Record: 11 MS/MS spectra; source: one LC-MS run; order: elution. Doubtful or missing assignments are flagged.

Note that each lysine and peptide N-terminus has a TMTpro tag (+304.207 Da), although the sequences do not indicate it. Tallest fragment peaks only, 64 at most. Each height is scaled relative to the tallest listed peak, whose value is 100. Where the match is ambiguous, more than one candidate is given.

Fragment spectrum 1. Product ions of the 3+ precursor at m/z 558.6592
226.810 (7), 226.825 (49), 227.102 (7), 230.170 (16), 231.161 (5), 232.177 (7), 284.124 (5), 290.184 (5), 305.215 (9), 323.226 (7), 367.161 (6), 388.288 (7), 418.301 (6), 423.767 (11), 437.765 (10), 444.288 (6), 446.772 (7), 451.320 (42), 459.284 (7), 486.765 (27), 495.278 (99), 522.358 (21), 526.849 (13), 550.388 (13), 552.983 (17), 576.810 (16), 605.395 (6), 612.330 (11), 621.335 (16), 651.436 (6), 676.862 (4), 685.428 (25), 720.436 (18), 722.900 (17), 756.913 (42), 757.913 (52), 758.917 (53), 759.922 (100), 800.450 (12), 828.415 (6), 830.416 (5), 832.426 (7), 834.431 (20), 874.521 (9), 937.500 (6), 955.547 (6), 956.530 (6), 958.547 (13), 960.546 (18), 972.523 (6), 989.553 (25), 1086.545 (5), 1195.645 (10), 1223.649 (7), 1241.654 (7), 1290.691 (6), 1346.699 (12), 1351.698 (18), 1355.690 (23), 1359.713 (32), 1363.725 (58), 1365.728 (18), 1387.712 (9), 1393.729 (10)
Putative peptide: RLYHDYAK
Confidence: secure, 99%
Other candidates: none found
Calculated mass: 1672.9546 Da
Precursor error: +0.7 ppm
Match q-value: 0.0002
Peak assignments:
ion	m/z
b(5)++	495.278
y(1)	451.320
b(5)-NH3++	486.765
b(5)	989.553
y(2)	522.358
b(3)-NH3	720.436
p-NH3+++	552.983
b(6)++	576.810
y(4)	800.450
b(7)++	612.330
b(4)++	437.765
y(7)-H2O	1195.645
intact tag	305.215
b(4)	874.521
b(7)	1223.649
b(5)-NH3	972.523
y(5)	937.500
b(1)++	231.161

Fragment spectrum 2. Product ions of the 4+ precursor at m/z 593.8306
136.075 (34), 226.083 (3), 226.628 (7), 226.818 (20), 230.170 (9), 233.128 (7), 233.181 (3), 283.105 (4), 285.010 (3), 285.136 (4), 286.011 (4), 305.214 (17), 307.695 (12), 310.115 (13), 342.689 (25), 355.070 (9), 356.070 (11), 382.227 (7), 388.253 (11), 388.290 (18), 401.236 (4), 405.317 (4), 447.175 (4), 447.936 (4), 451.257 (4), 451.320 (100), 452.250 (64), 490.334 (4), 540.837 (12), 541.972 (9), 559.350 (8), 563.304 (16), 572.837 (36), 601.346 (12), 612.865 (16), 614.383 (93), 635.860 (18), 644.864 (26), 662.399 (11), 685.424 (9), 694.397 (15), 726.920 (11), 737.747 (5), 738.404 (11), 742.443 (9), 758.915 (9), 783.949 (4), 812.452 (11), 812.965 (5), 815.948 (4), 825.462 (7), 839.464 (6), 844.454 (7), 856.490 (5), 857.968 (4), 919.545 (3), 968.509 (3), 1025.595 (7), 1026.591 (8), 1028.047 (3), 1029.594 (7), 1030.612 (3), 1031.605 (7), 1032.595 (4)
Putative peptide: M[+15.9949]PYKGSVENGAYK
Confidence: secure, 99%
Other candidates: none found
Calculated mass: 2371.3028 Da
Precursor error: -4.0 ppm
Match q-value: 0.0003
Peak assignments:
ion	m/z
y(1)	451.320
y(2)	614.383
b(1)	452.250
b(4)++	572.837
imm(Y)	136.075
b(6)++	644.864
b(6)-H2O++	635.860
intact tag	305.214
b(7)++	694.397
b(5)++	601.346
y(2)++	307.695
b(8)++	758.915
y(3)	685.424
y(4)	742.443
b(10)++	844.454
y(5)-NH3	839.464
y(5)	856.490
b(9)++	815.948
int(KG)	490.334
y(6)-NH3	968.509

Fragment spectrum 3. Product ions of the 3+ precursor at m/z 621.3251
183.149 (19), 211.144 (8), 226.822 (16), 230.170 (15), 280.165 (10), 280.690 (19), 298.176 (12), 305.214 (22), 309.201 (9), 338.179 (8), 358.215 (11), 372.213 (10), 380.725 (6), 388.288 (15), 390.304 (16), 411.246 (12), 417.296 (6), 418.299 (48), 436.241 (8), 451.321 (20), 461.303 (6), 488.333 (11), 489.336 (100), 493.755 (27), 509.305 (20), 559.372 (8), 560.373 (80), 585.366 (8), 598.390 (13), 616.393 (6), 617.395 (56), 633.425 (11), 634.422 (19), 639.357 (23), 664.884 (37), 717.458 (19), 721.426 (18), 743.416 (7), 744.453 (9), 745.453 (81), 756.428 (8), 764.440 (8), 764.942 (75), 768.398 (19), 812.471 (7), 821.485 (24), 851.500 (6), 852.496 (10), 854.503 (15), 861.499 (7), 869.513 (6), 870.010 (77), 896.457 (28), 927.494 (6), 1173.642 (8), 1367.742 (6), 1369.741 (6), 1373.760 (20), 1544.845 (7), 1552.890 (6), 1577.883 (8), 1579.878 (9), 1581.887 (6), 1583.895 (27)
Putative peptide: FGPHQDM[+15.9949]MFK
Confidence: uncertain, 50%
Other candidates: FGPHQDMM[+15.9949]FK [outside chance, 35%]
Localization is not certain.
Peak assignments, taking the likeliest candidate:
ion	m/z
b(6)++	493.755
intact tag	305.214
y(1)	451.321
b(2)	509.305
y(2)	598.390
b(4)++	372.213
b(5)++	436.241
b(4)	743.416
y(4)-CH4SO	812.471
y(5)-CH4SO	927.494
Probably co-isolated: IAAGQPLSIKQEEVHVR [z=4] - y(3) 411.246, b(2) 489.336, b(3) 560.373, b(4) 617.395, y(5) 639.357, b(5) 745.453, y(6) 768.398, y(7) 896.457

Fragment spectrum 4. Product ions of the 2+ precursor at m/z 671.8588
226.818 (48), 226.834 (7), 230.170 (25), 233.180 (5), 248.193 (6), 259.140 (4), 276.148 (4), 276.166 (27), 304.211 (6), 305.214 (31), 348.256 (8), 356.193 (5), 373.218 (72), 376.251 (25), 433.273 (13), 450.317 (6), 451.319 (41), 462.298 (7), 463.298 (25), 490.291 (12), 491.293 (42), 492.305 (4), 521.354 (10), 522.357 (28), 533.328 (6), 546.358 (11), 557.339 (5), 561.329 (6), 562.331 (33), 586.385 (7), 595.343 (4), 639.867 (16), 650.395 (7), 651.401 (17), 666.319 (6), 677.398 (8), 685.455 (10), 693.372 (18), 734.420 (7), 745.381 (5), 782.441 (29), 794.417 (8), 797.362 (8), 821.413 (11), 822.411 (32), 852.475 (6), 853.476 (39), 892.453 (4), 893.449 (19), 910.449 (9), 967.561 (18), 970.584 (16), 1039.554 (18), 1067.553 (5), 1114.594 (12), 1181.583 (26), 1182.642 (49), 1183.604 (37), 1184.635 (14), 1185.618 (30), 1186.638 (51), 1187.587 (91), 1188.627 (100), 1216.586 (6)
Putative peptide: QLMGFGETR
Confidence: probable, 90%
Other candidates: none found
Calculated mass: 1341.7036 Da
Precursor error: -0.4 ppm
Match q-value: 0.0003
Peak assignments:
ion	m/z
intact tag	305.214
y(2)	276.166
a(7)	1039.554
b(1)	433.273
b(2)	546.358
y(8)	910.449
b(3)	677.398
y(7)	797.362
b(4)	734.420
y(6)	666.319
b(7)	1067.553
y(2)-NH3	259.140

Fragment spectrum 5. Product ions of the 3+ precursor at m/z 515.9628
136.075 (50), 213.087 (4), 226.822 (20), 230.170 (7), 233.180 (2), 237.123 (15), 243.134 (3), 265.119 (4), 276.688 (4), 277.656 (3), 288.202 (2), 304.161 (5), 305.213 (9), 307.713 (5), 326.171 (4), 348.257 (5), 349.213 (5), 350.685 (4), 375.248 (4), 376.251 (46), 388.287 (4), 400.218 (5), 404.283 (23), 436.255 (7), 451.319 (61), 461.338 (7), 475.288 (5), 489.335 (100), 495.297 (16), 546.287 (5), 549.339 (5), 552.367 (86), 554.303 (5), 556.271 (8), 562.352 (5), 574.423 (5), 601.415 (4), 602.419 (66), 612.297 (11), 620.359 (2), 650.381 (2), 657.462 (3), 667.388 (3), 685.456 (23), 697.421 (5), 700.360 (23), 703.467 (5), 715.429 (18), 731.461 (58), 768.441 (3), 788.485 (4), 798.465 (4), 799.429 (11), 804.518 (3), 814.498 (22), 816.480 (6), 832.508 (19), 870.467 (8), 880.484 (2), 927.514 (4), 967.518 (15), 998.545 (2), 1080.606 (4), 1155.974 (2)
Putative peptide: MITQTLHELR
Confidence: probable, 90%
Other candidates: none found
Calculated mass: 1544.8669 Da
Precursor error: -0.2 ppm
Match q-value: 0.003
Peak assignments:
ion	m/z
intact tag	305.213
b(1)	436.255
y(4)	554.303
b(2)	549.339
y(3)-NH3	400.218
y(6)	768.441
y(4)++	277.656
y(5)	667.388
y(2)	288.202
b(3)	650.381
Probably co-isolated: AILETYTK [z=3] - y(1) 451.319, b(2) 489.335, y(2) 552.367, b(3) 602.419, y(3) 715.429, b(4) 731.461, y(4) 816.480, b(5) 832.508

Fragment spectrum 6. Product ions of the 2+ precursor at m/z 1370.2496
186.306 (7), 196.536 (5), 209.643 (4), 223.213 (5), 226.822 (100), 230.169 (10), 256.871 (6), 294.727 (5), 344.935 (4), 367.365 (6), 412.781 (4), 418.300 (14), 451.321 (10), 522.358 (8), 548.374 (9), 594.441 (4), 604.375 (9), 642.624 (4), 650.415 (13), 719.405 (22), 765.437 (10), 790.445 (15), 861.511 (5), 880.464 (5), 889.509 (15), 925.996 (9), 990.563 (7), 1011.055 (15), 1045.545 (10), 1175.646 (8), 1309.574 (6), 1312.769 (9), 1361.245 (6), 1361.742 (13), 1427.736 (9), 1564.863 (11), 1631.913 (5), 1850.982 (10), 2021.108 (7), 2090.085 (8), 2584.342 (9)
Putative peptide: LWDAVTGQHDKDDQAK
Confidence: secure, 99%
Other candidates: none found
Calculated mass: 2738.4809 Da
Precursor error: +1.4 ppm
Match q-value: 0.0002
Peak assignments:
ion	m/z
b(3)	719.405
b(4)	790.445
y(13)++	1011.055
b(5)	889.509
b(1)	418.300
y(3)	650.415
p-NH3++	1361.742
y(8)	1564.863
y(11)	1850.982
b(13)++	1045.545
y(1)	451.321
y(4)	765.437
b(10)	1427.736
y(6)	1312.769
y(11)++	925.996
b(2)	604.375
y(2)	522.358
b(13)	2090.085
b(8)	1175.646
y(13)	2021.108
b(6)	990.563
p-H2O++	1361.245
y(5)	880.464
a(5)	861.511

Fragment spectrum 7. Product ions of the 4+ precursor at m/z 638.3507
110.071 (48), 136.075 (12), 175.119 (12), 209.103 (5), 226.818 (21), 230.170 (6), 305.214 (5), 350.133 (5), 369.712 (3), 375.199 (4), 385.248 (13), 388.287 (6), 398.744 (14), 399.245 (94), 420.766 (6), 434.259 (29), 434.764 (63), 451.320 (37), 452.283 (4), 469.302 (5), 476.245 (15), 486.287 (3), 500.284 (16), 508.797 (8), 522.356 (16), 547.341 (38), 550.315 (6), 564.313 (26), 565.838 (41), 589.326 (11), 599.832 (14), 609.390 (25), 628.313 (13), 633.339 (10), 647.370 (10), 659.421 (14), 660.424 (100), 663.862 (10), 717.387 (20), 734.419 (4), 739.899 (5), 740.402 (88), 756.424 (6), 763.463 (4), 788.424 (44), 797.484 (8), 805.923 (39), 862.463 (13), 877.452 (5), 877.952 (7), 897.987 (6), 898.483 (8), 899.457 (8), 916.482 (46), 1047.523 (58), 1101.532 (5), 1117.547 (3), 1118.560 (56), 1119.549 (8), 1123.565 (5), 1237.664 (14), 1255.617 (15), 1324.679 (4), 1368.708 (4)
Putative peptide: ETYKYADMLAM[+15.9949]SAK
Confidence: secure, 99%
Other candidates: none found
Calculated mass: 2549.3691 Da
Precursor error: +1.8 ppm
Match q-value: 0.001
Peak assignments:
ion	m/z
b(7)++	740.402
b(4)++	565.838
b(8)++	805.923
y(1)	451.320
b(1)	434.259
y(3)	609.390
y(2)	522.356
b(9)++	862.463
imm(Y)	136.075
b(5)++	647.370
b(10)++ M+1	898.483
b(10)++	897.987
y(4)	756.424
int(YAD)	350.133
intact tag	305.214
y(5)-CH4SO	763.463
y(4)-H2O++	369.712
Probably co-isolated: EILHAMQAQITAER [z=3] - y(1) 175.119, y(3) 375.199, y(4) 476.245, b(2) 547.341, y(5) 589.326, b(3) 660.424, y(6) 717.387, y(7) 788.424, b(4) 797.484, y(8) 916.482, y(9) 1047.523, y(10) 1118.560, y(11) 1255.617, y(12) 1368.708

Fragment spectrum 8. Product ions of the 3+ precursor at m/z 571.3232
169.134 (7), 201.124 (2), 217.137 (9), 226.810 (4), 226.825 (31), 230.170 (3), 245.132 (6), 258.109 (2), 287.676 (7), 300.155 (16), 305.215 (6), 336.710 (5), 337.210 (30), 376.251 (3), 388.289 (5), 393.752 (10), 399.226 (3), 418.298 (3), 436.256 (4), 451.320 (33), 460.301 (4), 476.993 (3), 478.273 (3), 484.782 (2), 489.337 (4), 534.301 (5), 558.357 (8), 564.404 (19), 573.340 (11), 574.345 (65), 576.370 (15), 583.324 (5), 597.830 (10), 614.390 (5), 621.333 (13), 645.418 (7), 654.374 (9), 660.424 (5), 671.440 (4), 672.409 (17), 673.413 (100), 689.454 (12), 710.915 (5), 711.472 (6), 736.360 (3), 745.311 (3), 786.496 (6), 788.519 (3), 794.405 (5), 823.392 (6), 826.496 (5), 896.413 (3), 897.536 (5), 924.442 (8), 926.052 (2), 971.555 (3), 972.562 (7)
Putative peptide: ALSIVTSDSPVYR
Confidence: probable, 90%
Other candidates: none found
Calculated mass: 1710.9477 Da
Precursor error: +0.0 ppm
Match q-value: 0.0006
Peak assignments:
ion	m/z
b(3)	576.370
y(5)	621.333
b(4)	689.454
b(3)-H2O	558.357
y(8)	924.442
y(7)	823.392
intact tag	305.215
y(4)	534.301
b(2)	489.337
b(4)-H2O	671.440
b(1)	376.251
b(5)	788.519
y(6)	736.360

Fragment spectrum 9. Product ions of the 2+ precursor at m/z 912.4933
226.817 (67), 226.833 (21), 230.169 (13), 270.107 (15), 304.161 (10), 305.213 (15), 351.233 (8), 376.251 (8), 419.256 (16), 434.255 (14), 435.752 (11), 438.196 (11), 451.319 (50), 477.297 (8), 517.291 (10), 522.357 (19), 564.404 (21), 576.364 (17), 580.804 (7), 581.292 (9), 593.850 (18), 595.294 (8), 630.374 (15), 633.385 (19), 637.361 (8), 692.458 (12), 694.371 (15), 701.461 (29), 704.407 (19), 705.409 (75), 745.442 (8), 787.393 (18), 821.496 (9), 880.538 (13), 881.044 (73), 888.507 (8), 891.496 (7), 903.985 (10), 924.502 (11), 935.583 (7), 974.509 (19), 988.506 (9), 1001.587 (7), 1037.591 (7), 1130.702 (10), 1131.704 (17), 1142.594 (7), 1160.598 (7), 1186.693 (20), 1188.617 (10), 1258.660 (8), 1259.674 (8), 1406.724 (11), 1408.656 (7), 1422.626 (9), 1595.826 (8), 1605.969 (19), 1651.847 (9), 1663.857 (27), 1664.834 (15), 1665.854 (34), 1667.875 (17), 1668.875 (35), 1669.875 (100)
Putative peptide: NFASLSLPGLSEER
Confidence: probable, 90%
Other candidates: none found
Calculated mass: 1822.9750 Da
Precursor error: -1.6 ppm
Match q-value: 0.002
Peak assignments:
ion	m/z
y(7)	787.393
b(1)	419.256
intact tag	305.213
b(6)	924.502
p-NH3++	903.985
y(2)	304.161
b(3)	637.361
y(12) M+1	1259.674
y(12)	1258.660
b(7)	1037.591
Probably co-isolated: ATVEPGDVSFMNPGTMVHLK [z=3] - y(1) 451.319, b(2) 477.297, y(2) 564.404, b(3) 576.364, y(3) 701.461, b(4) 705.409, b(7) 974.509, y(8) 1186.693

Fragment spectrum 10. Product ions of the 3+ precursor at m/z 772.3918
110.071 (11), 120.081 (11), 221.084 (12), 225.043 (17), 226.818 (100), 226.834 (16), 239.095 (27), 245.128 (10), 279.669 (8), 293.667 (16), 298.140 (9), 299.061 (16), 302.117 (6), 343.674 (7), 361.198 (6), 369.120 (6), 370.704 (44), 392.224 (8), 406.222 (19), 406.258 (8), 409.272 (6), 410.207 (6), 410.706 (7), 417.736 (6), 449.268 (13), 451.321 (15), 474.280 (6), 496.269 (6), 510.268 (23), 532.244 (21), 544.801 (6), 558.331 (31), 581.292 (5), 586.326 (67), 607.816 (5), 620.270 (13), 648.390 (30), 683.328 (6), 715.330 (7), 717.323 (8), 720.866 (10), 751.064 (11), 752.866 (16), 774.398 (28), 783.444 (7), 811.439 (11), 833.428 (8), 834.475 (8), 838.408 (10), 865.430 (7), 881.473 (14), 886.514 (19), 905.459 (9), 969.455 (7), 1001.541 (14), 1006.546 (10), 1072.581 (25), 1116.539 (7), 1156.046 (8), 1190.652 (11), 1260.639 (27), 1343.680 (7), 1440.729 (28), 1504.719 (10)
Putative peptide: SGHPGAPM[+15.9949]GMADIAEVLWR
Confidence: probable, 90%
Other candidates: SGHPGAPMGM[+15.9949]ADIAEVLWR [outside chance, 5%]
Localization is not certain.
Calculated mass: 2314.1523 Da
Precursor error: +0.5 ppm
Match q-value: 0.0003
Peak assignments, taking the likeliest candidate:
ion	m/z
b(3)	586.326
b(5)++	370.704
a(3)	558.331
y(13)-CH4SO	1440.729
y(11)	1260.639
y(9)	1072.581
b(6)++	406.222
y(7)	886.514
b(3)++	293.667
y(13)++	752.866
y(8)	1001.541
b(2)	449.268
imm(H)	110.071
b(6)	811.439
y(13)-CH4SO++	720.866
y(13)	1504.719
y(16)-CH4SO++	833.428
b(12)++	715.330
a(6)	783.444
y(12)-CH4SO	1343.680
y(16)++	865.430
y(2)	361.198
y(3)	474.280
int(PM[+15.9949]G)	302.117

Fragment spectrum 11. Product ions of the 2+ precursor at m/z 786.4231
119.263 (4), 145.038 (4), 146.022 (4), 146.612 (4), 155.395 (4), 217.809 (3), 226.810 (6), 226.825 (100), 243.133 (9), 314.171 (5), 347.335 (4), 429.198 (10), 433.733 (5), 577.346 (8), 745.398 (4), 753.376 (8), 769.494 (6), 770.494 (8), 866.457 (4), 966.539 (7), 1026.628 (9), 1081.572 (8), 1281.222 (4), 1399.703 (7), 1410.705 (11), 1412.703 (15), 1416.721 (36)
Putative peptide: ADDFIEALFAR
Confidence: probable, 90%
Other candidates: none found
Calculated mass: 1570.8316 Da
Precursor error: +0.0 ppm
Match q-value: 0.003
Peak assignments:
ion	m/z
y(9)	1081.572
y(5)	577.346
b(4)	753.376
y(8)	966.539
b(5)	866.457

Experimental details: The digesting enzyme was trypsin. MS instrument: Orbitrap Fusion Lumos.